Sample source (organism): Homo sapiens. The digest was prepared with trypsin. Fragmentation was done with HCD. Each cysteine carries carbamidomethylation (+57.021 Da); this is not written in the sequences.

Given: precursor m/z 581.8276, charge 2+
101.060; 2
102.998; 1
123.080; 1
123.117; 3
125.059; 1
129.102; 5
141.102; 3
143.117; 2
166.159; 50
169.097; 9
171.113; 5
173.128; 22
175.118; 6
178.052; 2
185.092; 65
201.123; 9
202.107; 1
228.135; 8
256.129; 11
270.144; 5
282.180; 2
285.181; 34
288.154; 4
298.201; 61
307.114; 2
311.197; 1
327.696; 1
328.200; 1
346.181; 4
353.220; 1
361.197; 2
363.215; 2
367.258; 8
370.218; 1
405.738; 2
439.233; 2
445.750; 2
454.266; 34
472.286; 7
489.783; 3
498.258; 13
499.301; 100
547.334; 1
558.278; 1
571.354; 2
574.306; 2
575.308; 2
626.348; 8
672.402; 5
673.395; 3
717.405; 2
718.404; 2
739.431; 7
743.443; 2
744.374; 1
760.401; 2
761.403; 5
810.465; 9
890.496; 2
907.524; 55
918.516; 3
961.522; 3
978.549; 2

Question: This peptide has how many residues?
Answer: Peptide length = 10 residues.

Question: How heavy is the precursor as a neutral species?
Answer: 1161.641 Da, i.e. (m/z − 1.00728) × 2.

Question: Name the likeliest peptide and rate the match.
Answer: [+42.0106]-AAAPALKHWR
Probability correct: 0.99
Next best: n/a

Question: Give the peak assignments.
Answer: {"b2": 185.09, "y7": 907.52, "y7 2+": 454.27, "y3": 498.26, "b3": 256.13, "y6": 810.47, "a3": 228.14, "y4": 626.35, "y5": 739.43, "y1": 175.12, "y8 2+": 489.78, "y8-NH3": 961.52, "y2": 361.20, "int PAL": 282.18, "y8": 978.55, "y7-NH3": 890.50, "y7-NH3 2+": 445.75, "y6 2+": 405.74, "y5 2+": 370.22, "int PALKH": 547.33}

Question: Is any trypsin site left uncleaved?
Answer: Yes: after K7 (1 in all).